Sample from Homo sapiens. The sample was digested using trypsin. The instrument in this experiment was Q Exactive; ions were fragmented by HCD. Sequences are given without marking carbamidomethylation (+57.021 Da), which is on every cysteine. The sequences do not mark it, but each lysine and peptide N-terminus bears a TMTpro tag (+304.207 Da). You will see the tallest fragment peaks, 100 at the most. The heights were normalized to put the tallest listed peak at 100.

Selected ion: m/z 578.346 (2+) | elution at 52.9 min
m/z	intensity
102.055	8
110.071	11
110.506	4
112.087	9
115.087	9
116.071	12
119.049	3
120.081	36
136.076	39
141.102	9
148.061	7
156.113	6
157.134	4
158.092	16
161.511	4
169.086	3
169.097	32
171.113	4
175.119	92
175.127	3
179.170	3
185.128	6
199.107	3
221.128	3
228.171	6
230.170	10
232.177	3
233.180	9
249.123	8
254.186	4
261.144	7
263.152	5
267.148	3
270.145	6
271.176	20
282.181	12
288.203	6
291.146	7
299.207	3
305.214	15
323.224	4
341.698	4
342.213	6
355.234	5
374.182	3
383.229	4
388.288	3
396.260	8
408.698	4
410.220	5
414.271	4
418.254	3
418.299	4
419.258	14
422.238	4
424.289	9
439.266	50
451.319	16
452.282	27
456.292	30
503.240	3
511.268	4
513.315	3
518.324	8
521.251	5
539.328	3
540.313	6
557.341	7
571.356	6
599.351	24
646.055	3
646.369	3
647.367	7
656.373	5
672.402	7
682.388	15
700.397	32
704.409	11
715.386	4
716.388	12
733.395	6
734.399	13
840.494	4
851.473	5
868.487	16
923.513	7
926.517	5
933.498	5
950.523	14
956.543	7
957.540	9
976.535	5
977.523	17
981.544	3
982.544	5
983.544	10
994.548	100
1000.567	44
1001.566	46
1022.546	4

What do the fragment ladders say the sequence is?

The precursor is at m/z 578.346, its charge is 2+, and its neutral mass is 1154.677 Da.

Starting from water plus a proton (19.018), the y series reads from the C-terminus:
y1 175.119: +156.101 = R
y2 288.203: +113.084 = L/I
y4 456.292: +168.089 = maybe A + P; order not shown
y5 557.341: +101.049 = T
y6 704.409: +147.068 = F
Intact peptide (MH+) less the final y ion: 451.28 = F with the terminal +304.21

From the N-terminus, the b series, with one proton (1.007) as its origin:
b1 452.282: +451.275 = F with the terminal +304.21
b2 599.351: +147.069 = F
b3 700.397: +101.046 = T
b5 868.487: +168.090 = maybe A + P; order not shown
Last b ion to whole peptide (MH+, less water): 269.19 = maybe L/I + R; order not shown

Partial sequence: FFT[168.090 Da]LR. Each L may be isoleucine.

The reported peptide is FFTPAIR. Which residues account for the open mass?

PA accounts for the 168.090 gap (calc. 168.090).
Whole peptide: calculated 1154.677 Da, measured 1154.677.

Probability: 90%
Identified fragments:
175.119 → y1
439.266 → y4-NH3
120.081 → Imm-F
700.397 → b3
456.292 → y4
452.282 → b1
599.351 → b2
271.176 → y2-NH3
868.487 → b5
158.092 → y1-NH3
682.388 → b3-H2O
305.214 → whole tag
282.181 → int(PAI)
704.409 → y6
112.087 → Imm-R-NH3
424.289 → a1
557.341 → y5
672.402 → a3
571.356 → a2
270.145 → int(TPA)
540.313 → y5-NH3
288.203 → y2
342.213 → y3-NH3
840.494 → a5
383.229 → int(TPAI)
539.328 → y5-H2O